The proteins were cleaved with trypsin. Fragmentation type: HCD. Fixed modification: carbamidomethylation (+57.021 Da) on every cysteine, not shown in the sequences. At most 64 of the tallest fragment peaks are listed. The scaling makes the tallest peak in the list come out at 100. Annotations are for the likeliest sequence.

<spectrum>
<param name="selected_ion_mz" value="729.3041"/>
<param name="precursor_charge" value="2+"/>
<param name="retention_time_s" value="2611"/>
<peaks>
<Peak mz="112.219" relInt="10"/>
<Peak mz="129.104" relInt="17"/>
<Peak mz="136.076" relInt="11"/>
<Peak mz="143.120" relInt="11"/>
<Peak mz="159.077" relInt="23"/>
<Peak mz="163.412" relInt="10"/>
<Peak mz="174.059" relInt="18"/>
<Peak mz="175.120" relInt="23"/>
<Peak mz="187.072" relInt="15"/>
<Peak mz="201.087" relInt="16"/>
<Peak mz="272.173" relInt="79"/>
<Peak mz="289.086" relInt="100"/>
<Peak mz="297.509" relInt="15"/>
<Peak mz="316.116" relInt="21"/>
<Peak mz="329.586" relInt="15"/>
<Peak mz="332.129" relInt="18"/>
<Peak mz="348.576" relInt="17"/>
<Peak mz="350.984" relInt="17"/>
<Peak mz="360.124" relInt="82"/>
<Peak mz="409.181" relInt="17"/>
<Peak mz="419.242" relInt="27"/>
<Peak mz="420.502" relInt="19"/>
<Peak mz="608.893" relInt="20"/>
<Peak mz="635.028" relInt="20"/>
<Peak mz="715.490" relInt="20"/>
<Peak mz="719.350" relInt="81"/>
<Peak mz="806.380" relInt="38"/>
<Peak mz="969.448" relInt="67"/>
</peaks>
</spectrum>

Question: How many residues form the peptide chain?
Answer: It contains 12 residues.

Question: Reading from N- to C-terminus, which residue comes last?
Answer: R, that is, arginine.

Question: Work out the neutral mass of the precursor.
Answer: Applying (m/z − 1.00728) × 2 yields 1456.594 Da.

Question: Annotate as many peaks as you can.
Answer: y1 +R 175.120, y2 +P 272.173, y3 +F 419.242, y6 +GNE 719.350, y7 +S 806.380, y8 +Y 969.448, b1 +[Acetyl]-M 174.059, b2 +D 289.086, b3 +A 360.124, a3 332.129, internal DA-28 159.077, internal DA 187.072, internal AE 201.087, internal DAE 316.116, imm(Y) 136.076

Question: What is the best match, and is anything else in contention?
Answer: [Acetyl]-MDAEYSGNEFPR
Posterior probability: 99%

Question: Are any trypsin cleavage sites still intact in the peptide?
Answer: Missed cleavages: none.

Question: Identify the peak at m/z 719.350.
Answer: m/z 719.350 is labelled y6, which refers to the last 6 residues (GNEFPR), charge 1+.